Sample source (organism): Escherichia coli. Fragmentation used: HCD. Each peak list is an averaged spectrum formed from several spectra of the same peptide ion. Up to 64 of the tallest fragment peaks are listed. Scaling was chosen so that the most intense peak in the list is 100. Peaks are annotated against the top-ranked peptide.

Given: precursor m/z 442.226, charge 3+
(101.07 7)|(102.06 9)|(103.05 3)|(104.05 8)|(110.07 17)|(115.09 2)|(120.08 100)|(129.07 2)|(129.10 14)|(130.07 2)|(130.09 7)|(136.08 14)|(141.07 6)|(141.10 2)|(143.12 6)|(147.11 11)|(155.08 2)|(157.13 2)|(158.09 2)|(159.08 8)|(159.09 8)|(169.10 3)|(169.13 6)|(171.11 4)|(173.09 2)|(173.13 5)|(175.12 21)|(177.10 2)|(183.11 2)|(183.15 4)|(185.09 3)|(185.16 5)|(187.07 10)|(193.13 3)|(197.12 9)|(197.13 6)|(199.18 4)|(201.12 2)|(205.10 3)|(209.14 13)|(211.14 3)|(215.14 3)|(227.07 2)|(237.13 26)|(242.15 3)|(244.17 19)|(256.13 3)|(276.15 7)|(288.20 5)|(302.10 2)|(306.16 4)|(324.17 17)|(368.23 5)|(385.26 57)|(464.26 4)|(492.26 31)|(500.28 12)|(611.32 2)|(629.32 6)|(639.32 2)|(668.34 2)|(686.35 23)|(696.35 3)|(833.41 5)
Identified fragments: {"120.08": "Imm-F", "385.26": "y3", "492.26": "b5", "237.13": "b2", "686.35": "y6", "175.12": "y1", "324.17": "b3", "110.07": "Imm-H", "209.14": "a2", "500.28": "y4", "187.07": "internal GE", "102.06": "Imm-E", "159.08": "internal GE-CO", "629.32": "y5", "833.41": "y7", "288.20": "y2", "368.23": "y3-NH3", "306.16": "b3-H2O", "183.15": "internal PL-CO", "464.26": "a5", "205.10": "internal FG", "193.13": "y3(2+)", "211.14": "internal PL", "185.09": "internal SP", "169.10": "internal PA", "256.13": "internal SPA", "696.35": "b7", "141.10": "internal PA-CO", "611.32": "a6", "668.34": "y6-H2O", "177.10": "internal FG-CO", "639.32": "b6", "302.10": "internal GED", "158.09": "y1-NH3"}
Proposed peptides:
  HVSPAFGEDPLR [0.99]
Mods: none
Formula: C59H89N17O18
Calculated mass: 1323.6571 Da
Share of listed intensity explained: 71%
Protein match: Multifunctional CCA protein (cca, P06961)
Organism: Escherichia coli
Residues the ladder does not order: H1-V2, P4-A5